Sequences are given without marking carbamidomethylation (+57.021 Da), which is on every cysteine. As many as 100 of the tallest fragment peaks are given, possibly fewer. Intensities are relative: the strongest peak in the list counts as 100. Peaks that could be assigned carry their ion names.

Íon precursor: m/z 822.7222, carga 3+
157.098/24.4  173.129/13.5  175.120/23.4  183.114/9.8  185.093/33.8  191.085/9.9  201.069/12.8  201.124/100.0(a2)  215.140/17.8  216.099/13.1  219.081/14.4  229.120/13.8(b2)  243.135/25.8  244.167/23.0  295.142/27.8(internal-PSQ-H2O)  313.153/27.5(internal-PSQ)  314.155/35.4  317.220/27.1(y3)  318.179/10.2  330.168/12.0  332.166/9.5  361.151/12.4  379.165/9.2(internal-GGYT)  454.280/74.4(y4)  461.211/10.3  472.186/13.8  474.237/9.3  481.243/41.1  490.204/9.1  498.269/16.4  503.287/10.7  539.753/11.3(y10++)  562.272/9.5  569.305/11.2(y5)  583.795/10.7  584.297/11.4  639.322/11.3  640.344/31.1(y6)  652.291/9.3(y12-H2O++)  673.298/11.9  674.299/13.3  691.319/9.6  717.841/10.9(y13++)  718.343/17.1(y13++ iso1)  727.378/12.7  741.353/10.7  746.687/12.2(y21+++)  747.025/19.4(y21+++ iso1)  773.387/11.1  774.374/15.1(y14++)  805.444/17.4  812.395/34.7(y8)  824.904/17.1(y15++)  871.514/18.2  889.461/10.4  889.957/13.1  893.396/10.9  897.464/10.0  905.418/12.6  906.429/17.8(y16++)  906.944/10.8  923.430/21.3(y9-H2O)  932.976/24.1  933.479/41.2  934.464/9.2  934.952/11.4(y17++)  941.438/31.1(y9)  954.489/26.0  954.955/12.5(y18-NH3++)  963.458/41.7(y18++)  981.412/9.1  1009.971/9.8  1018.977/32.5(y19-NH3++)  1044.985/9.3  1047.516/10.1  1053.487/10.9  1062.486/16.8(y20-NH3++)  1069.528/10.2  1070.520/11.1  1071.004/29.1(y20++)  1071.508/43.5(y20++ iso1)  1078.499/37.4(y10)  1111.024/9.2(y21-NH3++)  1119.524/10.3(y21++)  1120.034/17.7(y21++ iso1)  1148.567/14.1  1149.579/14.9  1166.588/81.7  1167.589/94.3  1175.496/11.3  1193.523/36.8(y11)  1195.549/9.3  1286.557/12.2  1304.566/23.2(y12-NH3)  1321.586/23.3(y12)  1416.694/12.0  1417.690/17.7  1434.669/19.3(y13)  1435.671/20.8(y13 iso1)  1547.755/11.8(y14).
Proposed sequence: DLPSQGGYTLLQDHEGDADHGLK
Match probability: 99%
PTMs: none
Monoisotopic mass: 2465.1459 Da
Precursor error: -0.5 ppm
Share of listed intensity explained: 47%
Protein: Microtubule-associated protein (MAPT, A0A6J2FQG6)
Position in protein: 25-47
Organism: Zalophus californianus
Precursor neutral mass: 2465.145 Da
Residues whose order the peaks leave open: D1-L2, S4-Q5, G16-D17, G21-K23

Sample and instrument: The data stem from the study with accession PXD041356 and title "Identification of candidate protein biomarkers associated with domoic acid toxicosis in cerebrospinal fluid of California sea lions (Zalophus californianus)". Sampled organism(s): Zalophus californianus. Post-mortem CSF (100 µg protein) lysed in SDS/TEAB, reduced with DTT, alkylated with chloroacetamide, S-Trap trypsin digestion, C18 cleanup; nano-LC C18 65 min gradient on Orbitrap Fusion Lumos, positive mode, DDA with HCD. Protein cleavage by trypsin. MS instrument: Orbitrap Fusion Lumos.